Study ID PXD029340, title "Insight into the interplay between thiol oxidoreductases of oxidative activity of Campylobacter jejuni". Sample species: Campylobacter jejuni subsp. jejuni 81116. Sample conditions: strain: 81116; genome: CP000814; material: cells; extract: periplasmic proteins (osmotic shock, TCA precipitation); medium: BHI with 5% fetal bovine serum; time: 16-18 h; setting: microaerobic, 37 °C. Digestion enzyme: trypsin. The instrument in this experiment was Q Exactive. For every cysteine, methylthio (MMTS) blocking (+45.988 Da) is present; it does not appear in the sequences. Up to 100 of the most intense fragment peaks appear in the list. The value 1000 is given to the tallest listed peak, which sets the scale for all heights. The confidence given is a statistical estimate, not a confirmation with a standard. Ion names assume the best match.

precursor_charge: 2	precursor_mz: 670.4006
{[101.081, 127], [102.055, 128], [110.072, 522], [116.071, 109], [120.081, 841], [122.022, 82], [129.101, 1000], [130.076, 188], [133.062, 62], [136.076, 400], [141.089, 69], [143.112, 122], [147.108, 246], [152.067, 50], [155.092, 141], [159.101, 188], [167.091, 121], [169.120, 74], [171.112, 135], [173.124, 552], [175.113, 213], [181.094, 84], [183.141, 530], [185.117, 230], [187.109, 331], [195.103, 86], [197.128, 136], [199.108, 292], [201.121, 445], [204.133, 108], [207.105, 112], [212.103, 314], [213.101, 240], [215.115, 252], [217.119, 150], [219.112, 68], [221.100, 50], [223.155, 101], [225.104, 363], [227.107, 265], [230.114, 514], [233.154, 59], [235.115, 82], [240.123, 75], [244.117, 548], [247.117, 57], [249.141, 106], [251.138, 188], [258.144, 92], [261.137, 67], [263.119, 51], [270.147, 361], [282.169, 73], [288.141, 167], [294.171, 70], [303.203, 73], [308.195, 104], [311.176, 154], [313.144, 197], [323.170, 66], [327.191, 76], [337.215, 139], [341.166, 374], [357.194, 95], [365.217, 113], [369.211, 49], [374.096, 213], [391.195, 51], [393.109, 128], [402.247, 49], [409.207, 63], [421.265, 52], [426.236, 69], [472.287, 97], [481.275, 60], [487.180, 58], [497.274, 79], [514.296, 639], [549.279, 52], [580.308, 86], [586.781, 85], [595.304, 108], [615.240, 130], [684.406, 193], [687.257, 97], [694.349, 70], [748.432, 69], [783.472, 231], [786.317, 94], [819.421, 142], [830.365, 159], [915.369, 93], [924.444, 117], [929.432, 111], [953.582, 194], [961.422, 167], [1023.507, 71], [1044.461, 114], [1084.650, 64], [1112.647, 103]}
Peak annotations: y2 +GK 204.13, y3 +V 303.20, y5 +PN 514.30, y7 +GL 684.41, y8 +V 783.47, y10 +GI 953.58, b2 +SL 201.12, y1-H2O 129.10, y2-NH3 187.11, y5-NH3 497.27, b3-H2O 270.15, b4-H2O 369.21, b5-H2O 426.24
Peptide: SLSVGIVGLPNVGK
Reliability: high, 99%
PTMs: none
Mass error: -0.3 ppm
Explained intensity: 21%
Bonds covered: 7 of 13
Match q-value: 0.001